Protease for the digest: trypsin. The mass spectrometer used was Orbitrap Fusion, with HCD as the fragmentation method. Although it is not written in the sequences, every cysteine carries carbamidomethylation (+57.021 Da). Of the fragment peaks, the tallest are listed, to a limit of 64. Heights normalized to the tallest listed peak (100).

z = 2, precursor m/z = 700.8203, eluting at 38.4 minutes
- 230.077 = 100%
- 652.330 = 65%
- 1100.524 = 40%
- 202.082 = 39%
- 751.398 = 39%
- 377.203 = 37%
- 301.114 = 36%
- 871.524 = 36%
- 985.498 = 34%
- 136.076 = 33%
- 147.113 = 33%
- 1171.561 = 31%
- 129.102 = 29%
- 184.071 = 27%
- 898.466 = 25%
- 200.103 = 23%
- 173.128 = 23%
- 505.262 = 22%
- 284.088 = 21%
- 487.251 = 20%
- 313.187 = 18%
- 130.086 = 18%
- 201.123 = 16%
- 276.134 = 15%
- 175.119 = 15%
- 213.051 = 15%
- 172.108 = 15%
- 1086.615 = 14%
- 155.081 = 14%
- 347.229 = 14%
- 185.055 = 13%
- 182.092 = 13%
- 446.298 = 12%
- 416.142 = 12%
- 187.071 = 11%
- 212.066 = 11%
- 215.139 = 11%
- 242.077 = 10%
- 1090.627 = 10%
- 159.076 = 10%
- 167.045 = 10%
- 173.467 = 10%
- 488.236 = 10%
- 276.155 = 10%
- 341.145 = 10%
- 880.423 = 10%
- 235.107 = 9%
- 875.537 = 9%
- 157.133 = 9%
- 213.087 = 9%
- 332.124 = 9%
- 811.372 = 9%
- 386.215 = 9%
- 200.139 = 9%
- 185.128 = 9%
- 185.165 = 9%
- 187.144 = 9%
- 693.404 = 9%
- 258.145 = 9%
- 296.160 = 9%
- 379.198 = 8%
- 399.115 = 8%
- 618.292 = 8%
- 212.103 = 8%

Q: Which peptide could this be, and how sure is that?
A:
1. NDADSFVFQTEK (prob. 99%)

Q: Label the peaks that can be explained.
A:
147.11  y_1
276.16  y_2
377.20  y_3
505.26  y_4
652.33  y_5
751.40  y_6
898.47  y_7
985.50  y_8
1100.52  y_9
1171.56  y_10
230.08  b_2
301.11  b_3
416.14  b_4
129.10  y_1-H2O
130.09  y_1-NH3
258.15  y_2-H2O
487.25  y_4-H2O
488.24  y_4-NH3
212.07  b_2-H2O
213.05  b_2-NH3
284.09  b_3-NH3
399.12  b_4-NH3
202.08  a_2
159.08  int(DA-CO)
187.07  int(DA)
235.11  int(SF)
276.13  int(FQ)
Another precursor seems to contribute: QAITNPNTIVSIK, 2+, precursor 699.90. Ions: b_2 200.10, b_3 313.19, y_3 347.23, y_4 446.30, y_8 871.52, y_10 1086.62